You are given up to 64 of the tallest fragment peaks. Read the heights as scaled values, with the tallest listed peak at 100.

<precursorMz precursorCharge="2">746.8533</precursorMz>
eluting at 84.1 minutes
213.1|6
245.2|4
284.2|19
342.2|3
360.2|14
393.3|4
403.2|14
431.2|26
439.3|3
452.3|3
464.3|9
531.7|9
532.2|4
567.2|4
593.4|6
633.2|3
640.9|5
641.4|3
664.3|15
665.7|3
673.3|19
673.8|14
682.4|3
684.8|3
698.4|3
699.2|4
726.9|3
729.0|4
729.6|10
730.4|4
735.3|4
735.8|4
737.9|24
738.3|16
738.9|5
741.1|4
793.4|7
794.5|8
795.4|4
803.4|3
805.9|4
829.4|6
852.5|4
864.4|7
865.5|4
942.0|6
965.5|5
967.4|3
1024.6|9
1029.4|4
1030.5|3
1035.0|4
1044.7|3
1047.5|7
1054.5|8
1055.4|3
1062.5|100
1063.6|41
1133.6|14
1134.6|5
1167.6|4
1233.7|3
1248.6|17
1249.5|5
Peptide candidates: {"FPDAPTAEAEAFAR": "99%"}
Modifications: none
Calculated monoisotopic mass: 1491.6994 Da
Precursor error: -4.9 ppm
Backbone bonds with an ion: 11 of 13
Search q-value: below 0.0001
Protein match: Transmembrane protein 242 (AB1Y20_002569, A0AB34JBF5)
Organism: Prymnesium parvum
Ion assignments: 245.2 b2 | 342.2 b3-H2O | 360.2 b3 | 393.3 y3 | 403.2 a4 | 431.2 b4 | 464.3 y4 | 531.7 y10++ | 593.4 y5 | 664.3 y6 | 673.3 y13++ | 682.4 b7-H2O | 737.9 precursor-H2O++ | 793.4 y7 | 829.4 b8 | 864.4 y8 | 865.5 y8 13C | 965.5 y9 | 1029.4 b10 | 1062.5 y10 | 1063.6 y10 13C | 1133.6 y11 | 1134.6 y11 13C | 1248.6 y12 | 1249.5 y12 13C

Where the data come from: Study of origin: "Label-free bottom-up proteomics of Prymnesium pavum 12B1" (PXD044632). Organism(s): Prymnesium parvum. Lyophilized cells lysed in urea/SDS buffer, sonicated, reduced (DTT), alkylated (IAA), trypsin digested; nanoLC C18 (150 mm) 183-min gradient, Orbitrap Fusion positive mode, data-dependent HCD with ion-trap MS2. Sample details: strain: 12B1; material: lyophilized cell pellet; extract: tryptic peptides (urea/SDS lysate). Protease for the digest: trypsin. Instrument: Orbitrap Fusion; fragmentation: CID. Low-resolution MS/MS; allow 0.5 m/z on fragment masses.